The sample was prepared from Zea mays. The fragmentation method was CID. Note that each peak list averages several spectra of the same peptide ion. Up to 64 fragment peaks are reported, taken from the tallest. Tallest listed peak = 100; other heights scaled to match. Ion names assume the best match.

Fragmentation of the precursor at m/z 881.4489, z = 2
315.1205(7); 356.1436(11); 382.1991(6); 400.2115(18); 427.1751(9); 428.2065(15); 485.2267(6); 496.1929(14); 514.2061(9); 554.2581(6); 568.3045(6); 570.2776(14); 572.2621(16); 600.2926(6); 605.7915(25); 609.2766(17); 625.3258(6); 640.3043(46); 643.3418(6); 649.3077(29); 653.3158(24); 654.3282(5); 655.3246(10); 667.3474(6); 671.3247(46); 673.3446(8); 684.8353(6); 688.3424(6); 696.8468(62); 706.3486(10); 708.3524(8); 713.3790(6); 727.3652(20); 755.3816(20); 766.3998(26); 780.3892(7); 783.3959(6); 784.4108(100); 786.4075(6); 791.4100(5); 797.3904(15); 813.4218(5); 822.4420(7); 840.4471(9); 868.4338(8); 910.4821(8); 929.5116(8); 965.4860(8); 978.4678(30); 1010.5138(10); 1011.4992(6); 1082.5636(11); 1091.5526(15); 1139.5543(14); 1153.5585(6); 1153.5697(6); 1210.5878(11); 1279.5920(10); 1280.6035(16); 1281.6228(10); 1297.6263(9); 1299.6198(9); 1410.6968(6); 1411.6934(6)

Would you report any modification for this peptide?
No, none to report.

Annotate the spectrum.
y9 978.4678, y10 +L 1091.5526, b4 315.1205, b5 +I 428.2065, b6 +G 485.2267, b7 +S 572.2621, b8 +V 671.3247, b9 +L 784.4108, b11 +PE 1010.5138, b12 +E 1139.5543, b13 +A 1210.5878, b14 +S 1297.6263, b15 +L 1410.6968, b7-H2O 554.2581, b8-H2O 653.3158, b9-H2O 766.3998, b14-H2O 1279.5920, a5 400.2115, a8 643.3418, int PEE 356.1436, int PEEA 427.1751, int PEEAS 514.2061, b8-H2O isotope 654.3282, b15 isotope 1411.6934

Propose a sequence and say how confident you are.
1. AAGDIGSVLPEEASLVAY (0.99)